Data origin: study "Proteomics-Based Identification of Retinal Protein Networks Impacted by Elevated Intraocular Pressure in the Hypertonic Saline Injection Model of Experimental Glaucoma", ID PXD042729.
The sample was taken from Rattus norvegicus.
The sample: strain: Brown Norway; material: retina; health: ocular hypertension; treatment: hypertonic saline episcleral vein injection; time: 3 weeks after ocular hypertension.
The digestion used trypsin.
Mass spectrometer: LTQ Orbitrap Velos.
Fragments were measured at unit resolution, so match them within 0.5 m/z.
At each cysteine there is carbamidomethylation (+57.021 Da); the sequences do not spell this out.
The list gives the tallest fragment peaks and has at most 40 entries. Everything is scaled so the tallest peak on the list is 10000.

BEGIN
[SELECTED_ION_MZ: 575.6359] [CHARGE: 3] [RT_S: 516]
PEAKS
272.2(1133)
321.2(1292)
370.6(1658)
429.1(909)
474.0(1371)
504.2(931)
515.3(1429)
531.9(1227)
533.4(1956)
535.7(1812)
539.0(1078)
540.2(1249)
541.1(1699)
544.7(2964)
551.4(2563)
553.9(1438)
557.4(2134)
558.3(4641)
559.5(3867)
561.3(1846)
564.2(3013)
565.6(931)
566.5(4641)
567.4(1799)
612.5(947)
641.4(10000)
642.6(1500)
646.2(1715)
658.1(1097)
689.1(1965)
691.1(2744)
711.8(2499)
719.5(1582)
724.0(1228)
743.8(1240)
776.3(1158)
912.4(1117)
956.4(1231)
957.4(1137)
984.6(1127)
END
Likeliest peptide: MREMYSASKPLKGAR (prob. 0.99)
Modifications: none; Calculated monoisotopic mass: 1723.8862 Da; Matched intensity: 25%; Bonds covered: 6 of 14; Protein's organism: Rattus norvegicus; Neutral mass: 1723.886 Da; Order not fixed by the main ion series: M1-R2, E3-A7, P10-K12, G13-A14
Annotation:
mz,ion
321.2,y_6(2+)
429.1,y_8(2+)
641.4,y_6
642.6,y_6 isotope
711.8,b_12(2+)
719.5,y_13(2+)
776.3,b_14(2+)
956.4,b_8